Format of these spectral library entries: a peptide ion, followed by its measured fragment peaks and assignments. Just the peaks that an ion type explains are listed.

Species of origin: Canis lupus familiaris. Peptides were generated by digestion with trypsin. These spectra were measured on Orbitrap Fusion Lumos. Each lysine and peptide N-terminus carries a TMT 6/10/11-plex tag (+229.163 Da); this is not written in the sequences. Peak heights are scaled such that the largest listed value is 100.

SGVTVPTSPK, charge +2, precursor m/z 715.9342
230.17 / 55 cleaved tag
289.21 / 5 a1
317.20 / 10 b1
374.22 / 16 b2
376.28 / 14 y1
445.30 / 18 a3
473.29 / 28 b3
473.33 / 50 y2
542.35 / 5 y3-H2O
546.35 / 8 a4
556.33 / 12 b4-H2O
560.36 / 18 y3
574.34 / 62 b4
645.41 / 31 a5
655.40 / 14 b5-H2O
673.41 / 52 b5
706.93 / 16 precursor-H2O++
740.45 / 6 y5-H2O
758.46 / 100 y5
857.53 / 8 y6
Estimated probability: 99%

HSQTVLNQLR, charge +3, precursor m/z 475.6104
101.07 / 6 immonium Q
110.07 / 6 immonium H
158.09 / 7 y1-NH3
173.13 / 8 internal TV-CO
175.12 / 26 y1
183.11 / 3 internal TV-H2O
184.12 / 12 b1++
201.12 / 3 internal TV
216.10 / 3 internal SQ
218.63 / 6 b2-H2O++
230.17 / 32 cleaved tag
243.11 / 12 internal NQ
271.18 / 7 y2-NH3
288.20 / 8 y2
339.23 / 23 a1
356.19 / 14 internal LNQ
367.23 / 55 b1
399.24 / 7 y3-NH3
416.26 / 15 y3
426.27 / 10 a2
436.25 / 17 b2-H2O
454.26 / 31 b2
513.28 / 16 y4-NH3
530.31 / 61 y4
554.33 / 28 a3
564.31 / 26 b3-H2O
582.32 / 49 b3
626.36 / 7 y5-NH3
643.39 / 100 y5
655.37 / 9 a4
665.36 / 76 b4-H2O
683.37 / 33 b4
742.46 / 33 y6
782.44 / 4 b5
843.51 / 22 y7
954.53 / 2 y8-NH3
Estimated probability: 99%